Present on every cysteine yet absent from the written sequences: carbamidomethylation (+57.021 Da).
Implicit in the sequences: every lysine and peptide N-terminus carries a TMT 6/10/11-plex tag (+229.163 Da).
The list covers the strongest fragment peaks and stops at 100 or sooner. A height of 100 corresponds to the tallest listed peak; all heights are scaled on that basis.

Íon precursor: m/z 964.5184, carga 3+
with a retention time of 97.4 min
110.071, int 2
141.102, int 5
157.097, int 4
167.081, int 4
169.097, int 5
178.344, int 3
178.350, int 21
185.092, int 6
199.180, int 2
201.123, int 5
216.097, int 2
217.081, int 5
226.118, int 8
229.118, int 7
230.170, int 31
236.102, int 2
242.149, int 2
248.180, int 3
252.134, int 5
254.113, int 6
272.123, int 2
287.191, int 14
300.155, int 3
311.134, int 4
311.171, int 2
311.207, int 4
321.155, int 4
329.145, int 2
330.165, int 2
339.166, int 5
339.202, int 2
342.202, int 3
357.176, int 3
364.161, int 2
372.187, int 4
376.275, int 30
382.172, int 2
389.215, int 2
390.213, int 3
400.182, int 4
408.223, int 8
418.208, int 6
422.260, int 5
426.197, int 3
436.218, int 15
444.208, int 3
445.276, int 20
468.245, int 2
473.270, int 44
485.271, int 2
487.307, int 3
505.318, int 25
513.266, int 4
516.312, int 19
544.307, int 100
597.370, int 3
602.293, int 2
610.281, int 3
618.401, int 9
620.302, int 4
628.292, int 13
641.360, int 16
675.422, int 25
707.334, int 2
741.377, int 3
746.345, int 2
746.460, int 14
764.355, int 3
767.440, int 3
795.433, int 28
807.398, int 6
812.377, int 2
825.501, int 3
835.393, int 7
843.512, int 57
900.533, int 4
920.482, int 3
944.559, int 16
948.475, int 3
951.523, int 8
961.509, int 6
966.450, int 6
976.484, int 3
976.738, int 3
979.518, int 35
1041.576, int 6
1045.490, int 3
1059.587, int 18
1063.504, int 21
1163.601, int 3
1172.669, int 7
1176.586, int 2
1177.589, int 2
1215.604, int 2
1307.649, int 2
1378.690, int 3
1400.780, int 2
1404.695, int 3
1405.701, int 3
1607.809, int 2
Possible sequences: {"GWAPPGPSPSSGALDLLDTPAGLEK": "99%"}
Elemental formula: C125[13C]8H209N29[15N]2O40
Calculated monoisotopic mass: 2890.5482 Da
Precursor error: -5.1 ppm
Intensity explained: 77%
Bond coverage: 19 of 24
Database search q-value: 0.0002
Source protein: Zinc finger MYM-type protein 3 (ZMYM3, Q14202)
Residues: 44-68
Identified fragments: 141.102 int AP-CO, 157.097 int PS-CO, 167.081 int PS-H2O, 169.097 int AP, 185.092 int PS, 201.123 int LD-CO, 216.097 int SGA, 217.081 int DT, 226.118 int PAG, 229.118 int LD, 230.170 cleaved tag, 242.149 int GAL, 252.134 int PPG, 254.113 int SPS-H2O, 272.123 int SPS, 287.191 b_1, 300.155 int ALD, 329.145 int PSSG, 330.165 int LDT, 339.166 int PGPS, 339.202 int PAGL, 342.202 int LDL, 357.176 int GALD, 376.275 y_1, 400.182 int PSSGA, 422.260 y_6++, 436.218 int PPGPS, 445.276 a_2, 468.245 int PAGLE, 473.270 b_2, 487.307 y_2-H2O, 505.318 y_2, 513.266 int PSSGAL, 516.312 a_3, 544.307 b_3, 618.401 y_3, 641.360 b_4, 675.422 y_4, 746.460 y_5, 767.440 a_6, 795.433 b_6, 825.501 y_6-H2O, 843.512 y_6, 944.559 y_7, 951.523 a_8, 961.509 b_8-H2O, 979.518 b_8, 1041.576 y_8-H2O, 1059.587 y_8, 1163.601 b_10, 1172.669 y_9, 1307.649 b_12, 1378.690 b_13, 1400.780 y_11

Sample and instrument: The study covers Homo sapiens and Mus musculus. Recorded for this sample: material: patient-derived xenograft tumor; clinical group: ER-positive breast cancer; fraction: 05. Protein cleavage by trypsin. Fragmentation by HCD; spectra measured on LTQ Orbitrap.